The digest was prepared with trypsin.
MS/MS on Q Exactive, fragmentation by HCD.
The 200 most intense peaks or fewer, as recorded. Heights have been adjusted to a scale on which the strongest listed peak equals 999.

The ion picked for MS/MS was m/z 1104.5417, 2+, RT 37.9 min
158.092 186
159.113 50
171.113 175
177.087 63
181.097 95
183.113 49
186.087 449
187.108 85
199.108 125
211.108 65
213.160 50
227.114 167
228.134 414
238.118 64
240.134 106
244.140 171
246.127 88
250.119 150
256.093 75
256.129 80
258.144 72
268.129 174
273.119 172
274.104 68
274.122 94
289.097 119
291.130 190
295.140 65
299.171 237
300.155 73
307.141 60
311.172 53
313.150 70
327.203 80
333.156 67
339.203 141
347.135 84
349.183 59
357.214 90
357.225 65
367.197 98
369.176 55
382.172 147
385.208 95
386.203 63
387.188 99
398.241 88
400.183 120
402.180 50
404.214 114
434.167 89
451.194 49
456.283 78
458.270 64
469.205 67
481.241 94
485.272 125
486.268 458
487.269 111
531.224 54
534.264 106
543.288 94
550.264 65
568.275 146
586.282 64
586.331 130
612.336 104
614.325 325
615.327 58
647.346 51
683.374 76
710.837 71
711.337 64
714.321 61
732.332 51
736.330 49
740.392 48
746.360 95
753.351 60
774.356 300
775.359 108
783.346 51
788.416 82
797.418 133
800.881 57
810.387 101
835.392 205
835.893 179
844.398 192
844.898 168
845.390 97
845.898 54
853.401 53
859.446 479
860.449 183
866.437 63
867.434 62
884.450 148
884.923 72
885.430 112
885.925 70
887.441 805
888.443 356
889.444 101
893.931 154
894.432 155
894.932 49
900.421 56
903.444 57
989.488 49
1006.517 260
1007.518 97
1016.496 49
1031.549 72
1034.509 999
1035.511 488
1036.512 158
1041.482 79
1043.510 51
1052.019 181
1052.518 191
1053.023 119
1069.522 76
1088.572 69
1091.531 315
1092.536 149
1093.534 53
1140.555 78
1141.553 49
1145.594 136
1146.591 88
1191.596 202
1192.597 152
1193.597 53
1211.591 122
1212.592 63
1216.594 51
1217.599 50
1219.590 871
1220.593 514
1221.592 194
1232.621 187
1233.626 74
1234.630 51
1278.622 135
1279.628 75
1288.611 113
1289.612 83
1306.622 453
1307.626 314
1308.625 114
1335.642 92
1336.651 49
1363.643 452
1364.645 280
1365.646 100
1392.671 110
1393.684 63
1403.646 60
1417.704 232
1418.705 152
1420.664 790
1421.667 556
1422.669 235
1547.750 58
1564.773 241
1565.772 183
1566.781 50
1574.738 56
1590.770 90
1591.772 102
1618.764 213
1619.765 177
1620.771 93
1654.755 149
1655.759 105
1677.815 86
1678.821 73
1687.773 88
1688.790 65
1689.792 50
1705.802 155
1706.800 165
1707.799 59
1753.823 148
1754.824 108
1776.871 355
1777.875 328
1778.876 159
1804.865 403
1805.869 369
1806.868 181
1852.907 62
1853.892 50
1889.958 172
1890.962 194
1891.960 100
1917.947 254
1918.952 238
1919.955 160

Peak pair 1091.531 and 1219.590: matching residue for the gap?
A difference of 128.059 is observed; it matches glutamine (Q), residue mass 128.059.

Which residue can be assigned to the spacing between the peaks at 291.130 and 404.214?
A residue mass of 113.084, that of leucine or isoleucine (L/I), matches the observed gap of 113.084.

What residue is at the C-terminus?
That is serine (S).

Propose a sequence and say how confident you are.
SRLEGAC[Carbamidomethyl]IFGQSGGPTSVINAS
Conf.: 0.99

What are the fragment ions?
y2 = 177.087; y3 = 291.130; y4 = 404.214; y8 = 788.416; y11 = 989.488; b2 = 244.140; b3 = 357.225; b4 = 486.268; b5 = 543.288; b6 = 614.325; b7 = 774.356; b8 = 887.441; b9 = 1034.509; b10 = 1091.531; b11 = 1219.590; b12 = 1306.622; b13 = 1363.643; b14 = 1420.664; b14 2+ = 710.837; b16 = 1618.764; b17 = 1705.802; b17 2+ = 853.401; b18 = 1804.865; b19 = 1917.947; b20 2+ = 1016.496; b21 2+ = 1052.019; y3-H2O = 273.119; y3-NH3 = 274.104; y4-H2O = 386.203; y4-NH3 = 387.188; y5-H2O = 485.272; y10-H2O = 884.450; y10-NH3 = 885.430; y15-NH3 = 1417.704; b2-NH3 = 227.114; b12-H2O = 1288.611; b14-NH3 = 1403.646; b16-H2O 2+ = 800.881; b17-H2O = 1687.773; b17-H2O 2+ = 844.398; b18-H2O 2+ = 893.931; b21-NH3 2+ = 1043.510; a4 = 458.270; a6 = 586.331; a7 = 746.360; a8 = 859.446; a9 = 1006.517; a11 = 1191.596; a12 = 1278.622; a13 = 1335.642; a14 = 1392.671; a16 = 1590.770; a18 = 1776.871; a19 = 1889.958; int(GQ-CO) = 158.092; int(SV-CO) = 159.113; int(PT-CO) = 171.113; int(PT-H2O) = 181.097; int(GQ) = 186.087; int(SV) = 187.108; int(PT) = 199.108; int(VI) = 213.160; int(IN) = 228.134; int(GPT-H2O) = 238.118; int(C[Carbamidomethyl]I-CO) = 246.127; int(GPT) = 256.129; int(C[Carbamidomethyl]I) = 274.122; int(GAC[Carbamidomethyl]) = 289.097; int(INA) = 299.171; int(LEG) = 300.155; int(GGPT) = 313.150; int(VIN) = 327.203; int(FGQ) = 333.156; int(PTSV) = 385.208; int(VINA) = 398.241; int(GAC[Carbamidomethyl]I) = 402.180; int(PTSVIN) = 612.336; b4 iso1 = 487.269; b6 iso1 = 615.327; b14 2+ iso1 = 711.337; b7 iso1 = 775.359; b17-H2O 2+ iso1 = 844.898; a8 iso1 = 860.449; b8 iso1 = 888.443; b8 iso2 = 889.444; b18-H2O 2+ iso1 = 894.432; b18-H2O 2+ iso2 = 894.932; a9 iso1 = 1007.518; b9 iso1 = 1035.511; b9 iso2 = 1036.512; b21 2+ iso1 = 1052.518; b21 2+ iso2 = 1053.023; b10 iso1 = 1092.536; b10 iso2 = 1093.534; a11 iso1 = 1192.597; a11 iso2 = 1193.597; b11 iso1 = 1220.593; b11 iso2 = 1221.592; a12 iso1 = 1279.628; b12-H2O iso1 = 1289.612; b12 iso1 = 1307.626; b12 iso2 = 1308.625; a13 iso1 = 1336.651; b13 iso1 = 1364.645; b13 iso2 = 1365.646; a14 iso1 = 1393.684; y15-NH3 iso1 = 1418.705; b14 iso1 = 1421.667; b14 iso2 = 1422.669; a16 iso1 = 1591.772; b16 iso1 = 1619.765; b16 iso2 = 1620.771; b17-H2O iso1 = 1688.790; b17-H2O iso2 = 1689.792; b17 iso1 = 1706.800; b17 iso2 = 1707.799; a18 iso1 = 1777.875; a18 iso2 = 1778.876; b18 iso1 = 1805.869; b18 iso2 = 1806.868; a19 iso1 = 1890.962; a19 iso2 = 1891.960; b19 iso1 = 1918.952; b19 iso2 = 1919.955

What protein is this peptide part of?
Pyrophosphate--fructose 6-phosphate 1-phosphotransferase (pfp, A3DCA6, Acetivibrio thermocellus), residues 2 to 23.

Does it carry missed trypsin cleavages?
The enzyme failed to cut after R2, giving a count of 1.

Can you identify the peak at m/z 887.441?
The ion b8 gives the peak at m/z 887.441; it corresponds to the first 8 residues (SRLEGACI), charge 1+.

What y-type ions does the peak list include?
y2, y3, y4, y8 and y11.